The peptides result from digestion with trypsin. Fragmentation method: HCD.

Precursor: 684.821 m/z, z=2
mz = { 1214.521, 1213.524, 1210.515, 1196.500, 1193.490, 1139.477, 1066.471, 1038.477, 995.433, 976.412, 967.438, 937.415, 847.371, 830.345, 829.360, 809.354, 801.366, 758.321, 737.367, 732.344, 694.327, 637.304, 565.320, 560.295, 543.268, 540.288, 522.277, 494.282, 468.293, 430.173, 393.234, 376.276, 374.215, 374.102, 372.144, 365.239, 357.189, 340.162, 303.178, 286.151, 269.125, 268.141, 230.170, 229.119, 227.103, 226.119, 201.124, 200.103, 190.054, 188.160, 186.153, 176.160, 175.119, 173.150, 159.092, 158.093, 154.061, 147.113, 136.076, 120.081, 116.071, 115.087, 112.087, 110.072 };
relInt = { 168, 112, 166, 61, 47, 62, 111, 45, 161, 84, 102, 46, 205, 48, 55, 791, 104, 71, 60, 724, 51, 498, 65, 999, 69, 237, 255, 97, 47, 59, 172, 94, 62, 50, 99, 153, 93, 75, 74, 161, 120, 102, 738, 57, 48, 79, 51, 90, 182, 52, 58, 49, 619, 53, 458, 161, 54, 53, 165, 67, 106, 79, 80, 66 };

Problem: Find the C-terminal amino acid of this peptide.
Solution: Residue: arginine (R).

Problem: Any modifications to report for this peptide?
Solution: Affirmative: a TMT 6/10/11-plex tag on the N-terminus and deamidation on N3.

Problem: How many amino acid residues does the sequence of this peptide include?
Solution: 9 residues.

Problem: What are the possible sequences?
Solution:
  (tmt)-YEN(deam)GDWAQR, firm

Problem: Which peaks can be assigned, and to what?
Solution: immonium R-NH3 at 112.087, immonium Y at 136.076, y1-NH3 at 158.093, immonium W at 159.092, y1 at 175.119, AQ internal at 200.103, tag ion at 230.170, y2-NH3 at 286.151, y2 at 303.178, y3-NH3 at 357.189, a1 at 365.239, y3 at 374.215, b1 at 393.234, GDWA internal at 430.173, a2 at 494.282, b2 at 522.277, y4-NH3 at 543.268, y4 at 560.295, b3 at 637.304, b4 at 694.327, y6 at 732.344, b5 at 809.354, y7-H2O at 829.360, y7-NH3 at 830.345, y7 at 847.371, a6 at 967.438, y8 at 976.412, b6 at 995.433, a7 at 1038.477, b7 at 1066.471

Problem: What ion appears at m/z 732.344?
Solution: m/z 732.344 represents y6, namely the last 6 residues (GDWAQR), charge 1+.